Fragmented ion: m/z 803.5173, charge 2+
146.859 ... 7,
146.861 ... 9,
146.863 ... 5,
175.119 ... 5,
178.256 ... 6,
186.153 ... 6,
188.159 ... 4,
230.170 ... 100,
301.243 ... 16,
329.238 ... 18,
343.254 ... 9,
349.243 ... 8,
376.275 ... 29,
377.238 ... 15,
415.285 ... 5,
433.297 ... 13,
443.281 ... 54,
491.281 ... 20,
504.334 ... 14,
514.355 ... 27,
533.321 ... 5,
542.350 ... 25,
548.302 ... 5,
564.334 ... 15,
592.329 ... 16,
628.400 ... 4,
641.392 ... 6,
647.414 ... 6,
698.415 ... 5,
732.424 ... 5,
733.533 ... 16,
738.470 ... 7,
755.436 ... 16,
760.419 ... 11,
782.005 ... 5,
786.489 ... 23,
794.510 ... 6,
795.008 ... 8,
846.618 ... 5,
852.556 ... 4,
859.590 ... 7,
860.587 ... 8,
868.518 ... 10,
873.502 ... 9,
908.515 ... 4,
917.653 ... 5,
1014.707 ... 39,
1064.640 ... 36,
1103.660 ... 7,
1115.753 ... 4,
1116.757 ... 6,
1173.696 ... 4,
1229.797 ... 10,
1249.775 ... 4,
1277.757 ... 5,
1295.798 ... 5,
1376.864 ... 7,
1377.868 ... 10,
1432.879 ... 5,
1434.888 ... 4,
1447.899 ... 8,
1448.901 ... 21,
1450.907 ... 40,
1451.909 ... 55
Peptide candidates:
#1 [TMT6plex]-FNTPALK[TMT6plex]K[TMT6plex] 99%
Elemental formula: C67[13C]12H131N14[15N]3O17
Precursor error: -1.4 ppm
Intensity explained: 37%
Measured neutral mass: 1605.020 Da
Order not fixed by the main ion series: none
Explained peaks:
146.859 ... 7 [unassigned],
146.861 ... 9 [unassigned],
146.863 ... 5 [unassigned],
175.119 ... 5 [unassigned],
178.256 ... 6 [unassigned],
186.153 ... 6 [unassigned],
188.159 ... 4 [unassigned],
230.170 ... 100 [whole tag],
301.243 ... 16 [unassigned],
329.238 ... 18 [unassigned],
343.254 ... 9 [unassigned],
349.243 ... 8 [a1],
376.275 ... 29 [y1],
377.238 ... 15 [b1],
415.285 ... 5 [unassigned],
433.297 ... 13 [unassigned],
443.281 ... 54 [unassigned],
491.281 ... 20 [b2],
504.334 ... 14 [unassigned],
514.355 ... 27 [unassigned],
533.321 ... 5 [unassigned],
542.350 ... 25 [unassigned],
548.302 ... 5 [unassigned],
564.334 ... 15 [a3],
592.329 ... 16 [b3],
628.400 ... 4 [unassigned],
641.392 ... 6 [unassigned],
647.414 ... 6 [unassigned],
698.415 ... 5 [unassigned],
732.424 ... 5 [a5],
733.533 ... 16 [y2],
738.470 ... 7 [unassigned],
755.436 ... 16 [unassigned],
760.419 ... 11 [b5],
782.005 ... 5 [unassigned],
786.489 ... 23 [unassigned],
794.510 ... 6 [parent-H2O^2],
795.008 ... 8 [parent-NH3^2],
846.618 ... 5 [y3],
852.556 ... 4 [unassigned],
859.590 ... 7 [unassigned],
860.587 ... 8 [unassigned],
868.518 ... 10 [unassigned],
873.502 ... 9 [b6],
908.515 ... 4 [unassigned],
917.653 ... 5 [y4],
1014.707 ... 39 [y5],
1064.640 ... 36 [unassigned],
1103.660 ... 7 [unassigned],
1115.753 ... 4 [y6],
1116.757 ... 6 [unassigned],
1173.696 ... 4 [unassigned],
1229.797 ... 10 [y7],
1249.775 ... 4 [unassigned],
1277.757 ... 5 [unassigned],
1295.798 ... 5 [unassigned],
1376.864 ... 7 [unassigned],
1377.868 ... 10 [unassigned],
1432.879 ... 5 [unassigned],
1434.888 ... 4 [unassigned],
1447.899 ... 8 [unassigned],
1448.901 ... 21 [unassigned],
1450.907 ... 40 [unassigned],
1451.909 ... 55 [unassigned]

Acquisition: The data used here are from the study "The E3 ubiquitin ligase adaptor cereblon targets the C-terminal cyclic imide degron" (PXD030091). The study's record names Homo sapiens and Bos taurus. Experimental condition: strain: MM.1S; material: cells. Peptides were produced with trypsin as the protease. Note that the data were acquired on Orbitrap Fusion Lumos with HCD fragmentation.